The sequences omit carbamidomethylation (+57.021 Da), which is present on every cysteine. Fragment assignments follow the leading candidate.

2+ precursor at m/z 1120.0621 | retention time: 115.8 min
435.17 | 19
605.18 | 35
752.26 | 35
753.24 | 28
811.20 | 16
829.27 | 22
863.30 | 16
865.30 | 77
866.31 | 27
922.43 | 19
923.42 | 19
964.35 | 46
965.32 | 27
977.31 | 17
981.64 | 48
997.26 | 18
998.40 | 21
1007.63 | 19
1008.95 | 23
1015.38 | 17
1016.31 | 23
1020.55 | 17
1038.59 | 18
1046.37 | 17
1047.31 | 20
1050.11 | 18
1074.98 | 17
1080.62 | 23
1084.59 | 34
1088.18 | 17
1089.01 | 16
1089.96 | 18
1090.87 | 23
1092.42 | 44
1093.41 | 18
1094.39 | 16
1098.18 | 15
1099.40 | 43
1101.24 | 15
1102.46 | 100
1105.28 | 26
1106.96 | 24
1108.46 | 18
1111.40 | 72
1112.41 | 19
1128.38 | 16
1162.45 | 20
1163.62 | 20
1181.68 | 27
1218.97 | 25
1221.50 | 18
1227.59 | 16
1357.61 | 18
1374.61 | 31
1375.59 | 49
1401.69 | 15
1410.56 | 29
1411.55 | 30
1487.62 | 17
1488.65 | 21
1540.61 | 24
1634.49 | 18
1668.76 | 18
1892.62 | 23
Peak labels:
435.17	y5
605.18	y7 +GL
752.26	y8 +M[Oxidation]
865.30	y9 +I
964.35	y10 +V
1410.56	y14
1668.76	y16 +EE
829.27	b8
1015.38	b10 +GE
1128.38	b11 +I
1374.61	b13 +FV
1487.62	b14 +I
811.20	b8-H2O
997.26	b10-H2O
866.31	y9 13C
965.32	y10 13C
1411.55	y14 13C
Best hit: DASLAIEEGEIFVIM[Oxidation]GLSGSGK, 90%
Mods: oxidation on M15 | Formula: C97H159N23O35S | Theoretical neutral mass: 2238.1090 Da | Precursor error: +0.3 ppm | Backbone bonds with an ion: 9 of 21 | Protein match: Glycine betaine/proline betaine transport system ATP-binding protein ProV (proV, P14175) | Precursor neutral mass: 2238.110 Da | Residues whose order the peaks leave open: D1-I6, G9-E10, G16-L17, S18-K22

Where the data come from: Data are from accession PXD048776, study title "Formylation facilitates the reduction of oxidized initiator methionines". Taxon: Escherichia coli. Experimental condition: method: C18 nanoLC, Orbitrap Fusion Lumos, positive mode, DDA CID. Cleavage enzyme: trypsin. MS2 fragmentation method: CID. MS2 resolution: low (0.5 m/z tolerance).